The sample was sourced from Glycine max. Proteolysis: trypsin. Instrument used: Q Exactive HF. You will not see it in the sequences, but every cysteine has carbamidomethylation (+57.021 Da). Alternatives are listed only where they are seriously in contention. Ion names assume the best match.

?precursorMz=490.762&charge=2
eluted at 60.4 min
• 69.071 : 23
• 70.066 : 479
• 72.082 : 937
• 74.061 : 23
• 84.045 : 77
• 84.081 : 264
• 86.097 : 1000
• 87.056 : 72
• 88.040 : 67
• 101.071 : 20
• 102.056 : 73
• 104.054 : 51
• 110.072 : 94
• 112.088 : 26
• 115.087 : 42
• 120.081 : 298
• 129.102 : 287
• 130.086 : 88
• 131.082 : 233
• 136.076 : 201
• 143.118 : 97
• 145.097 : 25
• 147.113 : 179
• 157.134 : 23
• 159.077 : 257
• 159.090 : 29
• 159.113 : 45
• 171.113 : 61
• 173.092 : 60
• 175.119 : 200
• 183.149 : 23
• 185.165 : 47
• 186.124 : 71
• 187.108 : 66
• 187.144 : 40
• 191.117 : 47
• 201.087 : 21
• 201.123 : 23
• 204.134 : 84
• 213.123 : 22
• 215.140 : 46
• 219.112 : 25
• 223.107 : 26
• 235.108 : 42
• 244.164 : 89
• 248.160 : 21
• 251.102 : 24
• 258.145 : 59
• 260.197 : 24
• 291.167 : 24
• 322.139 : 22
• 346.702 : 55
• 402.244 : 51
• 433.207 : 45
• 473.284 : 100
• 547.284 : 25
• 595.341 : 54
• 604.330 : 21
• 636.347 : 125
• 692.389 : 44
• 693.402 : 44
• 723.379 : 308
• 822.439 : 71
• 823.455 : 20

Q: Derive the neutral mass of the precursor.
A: 979.509 Da, i.e. (m/z − 1.00728) × 2.

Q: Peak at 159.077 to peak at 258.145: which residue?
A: The gap comes to 99.068. The residue that fits is valine (V), residue mass 99.068.

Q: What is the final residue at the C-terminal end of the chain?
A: That is arginine (R).

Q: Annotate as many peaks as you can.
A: y1 (175.119) | y3 (402.244) | y4 (473.284) | y5 (636.347) | y6 (723.379) | b2 (159.077) | b3 (258.145) | a2 (131.082) | internal-AV-CO (143.118) | internal-VS-CO (159.113) | internal-AV (171.113) | internal-VS (187.108) | internal-SY-CO (223.107) | internal-YA (235.108) | internal-SY (251.102) | internal-SYA (322.139) | immonium V (72.082) | immonium L/I (86.097) | immonium N (87.056) | immonium R-NH3 (112.088) | immonium Y (136.076)

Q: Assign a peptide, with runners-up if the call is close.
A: SAVSYALNR, probability 99%

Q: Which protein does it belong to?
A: Vesicle-fusing ATPase (Glyma.07G195900, A0A3P8MS07), residues 451 to 459; it is shared, with other genes numbering 2.